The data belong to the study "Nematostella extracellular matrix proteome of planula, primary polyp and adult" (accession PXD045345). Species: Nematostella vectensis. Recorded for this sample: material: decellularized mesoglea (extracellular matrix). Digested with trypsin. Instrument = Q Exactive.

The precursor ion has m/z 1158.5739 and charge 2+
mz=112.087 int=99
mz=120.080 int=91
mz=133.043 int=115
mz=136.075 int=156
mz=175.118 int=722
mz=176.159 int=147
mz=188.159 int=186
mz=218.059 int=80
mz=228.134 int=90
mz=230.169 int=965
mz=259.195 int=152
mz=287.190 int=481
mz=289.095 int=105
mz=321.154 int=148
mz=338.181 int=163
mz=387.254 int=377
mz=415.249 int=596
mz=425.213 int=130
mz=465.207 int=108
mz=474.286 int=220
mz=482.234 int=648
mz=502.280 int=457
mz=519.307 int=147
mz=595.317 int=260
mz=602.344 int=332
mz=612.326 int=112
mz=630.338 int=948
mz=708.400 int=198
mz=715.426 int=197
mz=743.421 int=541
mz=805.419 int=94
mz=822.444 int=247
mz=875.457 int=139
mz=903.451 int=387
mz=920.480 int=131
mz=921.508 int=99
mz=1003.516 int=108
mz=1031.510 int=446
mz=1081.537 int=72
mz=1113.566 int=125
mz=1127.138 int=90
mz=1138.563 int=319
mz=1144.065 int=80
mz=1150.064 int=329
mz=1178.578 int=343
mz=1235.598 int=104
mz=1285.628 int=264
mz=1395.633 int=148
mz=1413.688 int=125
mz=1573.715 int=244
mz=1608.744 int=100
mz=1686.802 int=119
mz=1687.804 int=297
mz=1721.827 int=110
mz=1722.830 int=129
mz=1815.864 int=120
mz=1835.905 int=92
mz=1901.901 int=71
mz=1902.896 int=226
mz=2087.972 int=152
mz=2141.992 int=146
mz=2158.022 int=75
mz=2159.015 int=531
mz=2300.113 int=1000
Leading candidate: (tmt)-GQSQLC(cam)QFGC(cam)VNLIGSYR [0.99]
Explained intensity: 78%
Neutral mass: 2315.133 Da
Peak identities: y1 at 175.118 | y2 at 338.181 | y3 at 425.213 | y4 at 482.234 | y5 at 595.317 | y6 at 708.400 | y7 at 822.444 | y8 at 921.508 | y9 at 1081.537 | y10 at 1138.563 | y11 at 1285.628 | y12 at 1413.688 | y13 at 1573.715 | y14 at 1686.802 | y16 at 1901.901 | b1 at 287.190 | b2 at 415.249 | b3 at 502.280 | b4 at 630.338 | b5 at 743.421 | b6 at 903.451 | b7 at 1031.510 | b8 at 1178.578 | b9 at 1235.598 | b10 at 1395.633 | b12 at 1608.744 | b13 at 1721.827 | y2-NH3 at 321.154 | y4-NH3 at 465.207 | y7-NH3 at 805.419 | b4-H2O at 612.326 | a1 at 259.195 | a2 at 387.254 | a3 at 474.286 | a4 at 602.344 | a5 at 715.426 | a6 at 875.457 | a7 at 1003.516 | parent-NH3^2 at 1150.064 | internal GC(cam) at 218.059 | internal NL at 228.134 | internal C(cam)Q at 289.095 | imm. R-NH3 at 112.087 | imm. F at 120.080 | imm. C(cam) at 133.043 | imm. Y at 136.075 | tag ion at 230.169 | b13 13C at 1722.830